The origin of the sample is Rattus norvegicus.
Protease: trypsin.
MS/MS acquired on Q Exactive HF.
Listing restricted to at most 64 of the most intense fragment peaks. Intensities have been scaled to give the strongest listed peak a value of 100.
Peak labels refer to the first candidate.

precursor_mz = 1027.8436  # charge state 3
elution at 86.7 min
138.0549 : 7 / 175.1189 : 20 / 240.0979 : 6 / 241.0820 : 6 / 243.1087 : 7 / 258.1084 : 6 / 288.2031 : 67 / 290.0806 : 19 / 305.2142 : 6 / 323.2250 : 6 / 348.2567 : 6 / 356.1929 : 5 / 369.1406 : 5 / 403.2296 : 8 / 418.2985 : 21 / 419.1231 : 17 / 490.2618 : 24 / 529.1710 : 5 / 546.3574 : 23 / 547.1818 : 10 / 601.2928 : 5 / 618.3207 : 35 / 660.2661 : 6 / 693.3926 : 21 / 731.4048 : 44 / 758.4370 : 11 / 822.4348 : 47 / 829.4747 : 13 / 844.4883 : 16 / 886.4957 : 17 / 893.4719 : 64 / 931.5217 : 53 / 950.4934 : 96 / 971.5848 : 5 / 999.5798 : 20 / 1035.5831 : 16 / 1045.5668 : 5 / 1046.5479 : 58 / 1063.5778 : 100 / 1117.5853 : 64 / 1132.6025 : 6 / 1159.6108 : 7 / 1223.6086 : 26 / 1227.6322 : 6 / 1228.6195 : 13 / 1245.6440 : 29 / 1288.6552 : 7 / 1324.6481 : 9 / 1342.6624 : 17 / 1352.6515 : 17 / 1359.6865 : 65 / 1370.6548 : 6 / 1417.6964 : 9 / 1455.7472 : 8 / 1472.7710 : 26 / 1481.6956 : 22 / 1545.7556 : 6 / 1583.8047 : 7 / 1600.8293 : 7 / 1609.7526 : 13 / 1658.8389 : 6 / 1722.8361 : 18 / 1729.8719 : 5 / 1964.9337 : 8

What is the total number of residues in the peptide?
24 amino acid residues.

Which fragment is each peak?
y1	175.1189
y2	288.2031
y3	403.2296
y4	490.2618
y5	618.3207
y6	731.4048
y7	844.4883
y8	931.5217
y9	1046.5479
y10	1117.5853
y11	1245.6440
y12	1359.6865
y13	1472.7710
y14	1600.8293
y15	1729.8719
b1	418.2985
b2	546.3574
b3	693.3926
b4	822.4348
b5	893.4719
b6	950.4934
b7	1063.5778
b8	1223.6086
b9	1352.6515
b10	1481.6956
b11	1609.7526
b12	1722.8361
b14	1964.9337
y5-NH3	601.2928
y11-H2O	1227.6322
y11-NH3	1228.6195
y12-NH3	1342.6624
y13-NH3	1455.7472
y14-NH3	1583.8047
b4-CH4SO	758.4370
b5-CH4SO	829.4747
b6-CH4SO	886.4957
b7-CH4SO	999.5798
b7-H2O	1045.5668
b8-CH4SO	1159.6108
b9-CH4SO	1288.6552
b10-CH4SO	1417.6964
b11-CH4SO	1545.7556
b12-CH4SO	1658.8389
a7	1035.5831
a9	1324.6481
int(EQ-H2O)	240.0979
int(NQ)	243.1087
int(EQ)	258.1084
int(C(+57.02)E)	290.0806
int(QLN)	356.1929
int(C(+57.02)EE)	419.1231
int(C(+57.02)EEQ)	547.1818
whole tag	305.2142

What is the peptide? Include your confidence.
(+304.21)-LQM(+15.99)EAGLC(+57.02)EEQLNQADSLLQSDIR
ID confidence: very strong

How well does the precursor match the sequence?
Error in ppm: +0.3 (calculated m/z 1027.8432).